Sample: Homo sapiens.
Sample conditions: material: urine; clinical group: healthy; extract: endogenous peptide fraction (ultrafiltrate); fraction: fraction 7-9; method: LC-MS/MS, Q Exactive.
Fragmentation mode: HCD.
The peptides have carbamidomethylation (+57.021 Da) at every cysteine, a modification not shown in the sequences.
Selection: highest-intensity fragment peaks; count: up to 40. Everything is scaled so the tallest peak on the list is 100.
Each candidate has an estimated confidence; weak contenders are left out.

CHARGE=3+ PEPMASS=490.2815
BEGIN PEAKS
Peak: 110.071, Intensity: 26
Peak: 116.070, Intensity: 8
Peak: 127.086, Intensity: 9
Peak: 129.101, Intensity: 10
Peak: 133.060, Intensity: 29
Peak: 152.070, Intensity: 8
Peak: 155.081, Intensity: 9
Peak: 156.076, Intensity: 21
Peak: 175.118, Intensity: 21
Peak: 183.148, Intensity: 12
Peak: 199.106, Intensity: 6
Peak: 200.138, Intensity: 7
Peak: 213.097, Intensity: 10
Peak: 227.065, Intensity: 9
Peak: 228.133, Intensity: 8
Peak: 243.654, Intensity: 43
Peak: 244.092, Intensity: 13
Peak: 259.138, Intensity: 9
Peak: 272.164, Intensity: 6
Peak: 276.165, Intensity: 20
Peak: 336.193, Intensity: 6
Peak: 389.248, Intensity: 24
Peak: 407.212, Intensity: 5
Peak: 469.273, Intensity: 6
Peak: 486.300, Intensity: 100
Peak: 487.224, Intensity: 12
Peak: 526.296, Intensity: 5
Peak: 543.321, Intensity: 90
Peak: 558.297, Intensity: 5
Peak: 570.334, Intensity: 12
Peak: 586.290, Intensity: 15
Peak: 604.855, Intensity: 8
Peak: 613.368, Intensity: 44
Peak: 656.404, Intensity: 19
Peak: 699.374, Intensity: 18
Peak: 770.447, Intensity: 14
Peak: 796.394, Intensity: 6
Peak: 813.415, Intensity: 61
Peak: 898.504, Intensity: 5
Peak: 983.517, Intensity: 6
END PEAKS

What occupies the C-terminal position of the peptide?
Residue: arginine (R).

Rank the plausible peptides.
{"DQSRVLNLGPITR": "almost certain"}

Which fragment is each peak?
175.12 -> y1; 276.17 -> y2; 389.25 -> y3; 486.30 -> y4; 243.65 -> y4²⁺; 543.32 -> y5; 272.16 -> y5²⁺; 656.40 -> y6; 770.45 -> y7; 613.37 -> y11²⁺; 244.09 -> b2; 487.22 -> b4; 586.29 -> b5; 699.37 -> b6; 813.42 -> b7; 407.21 -> b7²⁺; 983.52 -> b9; 259.14 -> y2-NH3; 469.27 -> y4-NH3; 526.30 -> y5-NH3; 604.86 -> y11-NH3²⁺; 227.07 -> b2-NH3; 796.39 -> b7-NH3; 558.30 -> a5; 127.09 -> internal GP-CO; 155.08 -> internal GP; 200.14 -> internal LN-CO; 228.13 -> internal LN

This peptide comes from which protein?
Uromodulin (UMOD, P07911), residues 594 to 606.

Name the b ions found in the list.
b2, b4, b5, b6, b7 and b9.

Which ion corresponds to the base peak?
At m/z 486.300 the ion is y4, which denotes the last 4 residues (PITR), charge 1+.

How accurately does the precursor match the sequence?
m/z (calc) = 490.2792; error = +4.7 ppm.